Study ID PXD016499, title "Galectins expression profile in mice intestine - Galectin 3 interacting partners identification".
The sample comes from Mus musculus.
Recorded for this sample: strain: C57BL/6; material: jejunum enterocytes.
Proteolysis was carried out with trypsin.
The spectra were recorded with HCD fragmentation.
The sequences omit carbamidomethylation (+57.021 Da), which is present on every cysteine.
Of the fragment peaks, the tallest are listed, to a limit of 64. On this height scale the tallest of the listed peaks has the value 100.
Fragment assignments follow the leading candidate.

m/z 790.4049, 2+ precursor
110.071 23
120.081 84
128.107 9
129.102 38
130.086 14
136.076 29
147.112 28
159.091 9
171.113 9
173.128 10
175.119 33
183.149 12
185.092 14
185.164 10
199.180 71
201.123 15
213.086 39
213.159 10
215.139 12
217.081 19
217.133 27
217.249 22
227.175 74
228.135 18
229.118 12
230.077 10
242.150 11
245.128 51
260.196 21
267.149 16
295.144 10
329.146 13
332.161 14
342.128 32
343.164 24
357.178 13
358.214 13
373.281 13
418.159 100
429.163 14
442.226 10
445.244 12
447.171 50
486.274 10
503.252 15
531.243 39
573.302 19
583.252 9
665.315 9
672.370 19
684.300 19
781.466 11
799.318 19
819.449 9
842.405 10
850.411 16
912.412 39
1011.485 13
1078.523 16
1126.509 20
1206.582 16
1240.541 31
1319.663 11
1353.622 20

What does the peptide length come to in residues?
A total of 13 residues.

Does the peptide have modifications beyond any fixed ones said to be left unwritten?
The answer is no.

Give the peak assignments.
147.112: y1 +K; 583.252: y4 +CFE; 684.300: y5 +T; 799.318: y6 +D; 912.412: y7 +L; 1011.485: y8 +V; 1126.509: y9 +D; 1240.541: y10 +N; 1353.622: y11 +I; 227.175: b2 +LL; 129.102: y1-H2O; 130.086: y1-NH3; 199.180: a2; 329.146: internal NDV; 442.226: internal INDV; 120.081: Imm-F

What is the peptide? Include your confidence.
LLINDVLDTCFEK [0.99]

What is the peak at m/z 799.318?
The peak at m/z 799.318 is assigned to y6, which represents the last 6 residues (DTCFEK), charge 1+.

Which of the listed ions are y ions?
y1, y4, y5, y6, y7, y8, y9, y10 and y11.

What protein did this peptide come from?
Interferon-induced helicase C domain-containing protein 1 (Ifih1, Q8R5F7), residues 129 to 141.

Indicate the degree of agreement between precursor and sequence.
theoretical_mz=790.4054; error=-0.7 ppm.